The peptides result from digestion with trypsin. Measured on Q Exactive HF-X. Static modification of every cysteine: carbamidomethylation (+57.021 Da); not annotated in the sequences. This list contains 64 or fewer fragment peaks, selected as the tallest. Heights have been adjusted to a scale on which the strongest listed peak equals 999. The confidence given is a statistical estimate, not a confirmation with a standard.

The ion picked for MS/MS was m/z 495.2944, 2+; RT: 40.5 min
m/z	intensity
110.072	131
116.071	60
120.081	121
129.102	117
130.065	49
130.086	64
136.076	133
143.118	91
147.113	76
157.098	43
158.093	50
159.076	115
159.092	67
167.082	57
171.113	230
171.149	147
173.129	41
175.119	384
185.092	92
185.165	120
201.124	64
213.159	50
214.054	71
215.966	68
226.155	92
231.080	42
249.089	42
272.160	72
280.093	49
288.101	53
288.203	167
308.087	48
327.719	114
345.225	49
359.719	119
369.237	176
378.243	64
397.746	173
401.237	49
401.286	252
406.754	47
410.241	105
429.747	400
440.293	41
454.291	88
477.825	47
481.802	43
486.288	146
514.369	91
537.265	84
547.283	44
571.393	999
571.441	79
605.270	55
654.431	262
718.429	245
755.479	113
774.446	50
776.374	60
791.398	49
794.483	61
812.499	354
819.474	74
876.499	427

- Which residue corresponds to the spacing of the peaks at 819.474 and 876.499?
  The match is glycine (G): gap 57.025, residue mass 57.021.

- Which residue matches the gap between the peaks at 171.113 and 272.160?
  Taking the difference yields 101.047, in agreement with threonine (T), residue mass 101.048.

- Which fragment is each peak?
  y5+: 571.39
y8+: 876.50
y8-H2O++: 429.75
y1+: 175.12
y8-CH4SO+: 812.50
y6-CH4SO+: 654.43
y3+: 401.29
y6+: 718.43
b2+: 171.11
y2+: 288.20
parent-H2O++: 486.29
y6++: 359.72
internal GT: 159.08
y6-CH4SO++: 327.72
y7-CH4SO+: 755.48
y7++: 410.24
a2+: 143.12
y4+: 514.37
y7+: 819.47
b3+: 272.16
y7-CH4SO++: 378.24
y1-NH3+: 158.09
y7-H2O++: 401.24
internal TM[Oxidation]: 249.09
internal TM[Oxidation]-H2O: 231.08

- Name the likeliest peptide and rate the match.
    LGTM[Oxidation]GLILR - almost certain

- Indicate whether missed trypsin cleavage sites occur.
  None present.

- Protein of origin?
  Probable acyl-CoA dehydrogenase FadE25 (fadE25, P9WQG1, Mycobacterium tuberculosis), residues 102 to 110.

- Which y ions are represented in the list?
  y1, y2, y3, y4, y5, y6, y7 and y8.

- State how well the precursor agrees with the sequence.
  Error +0.3 ppm vs. calculated m/z 495.2942.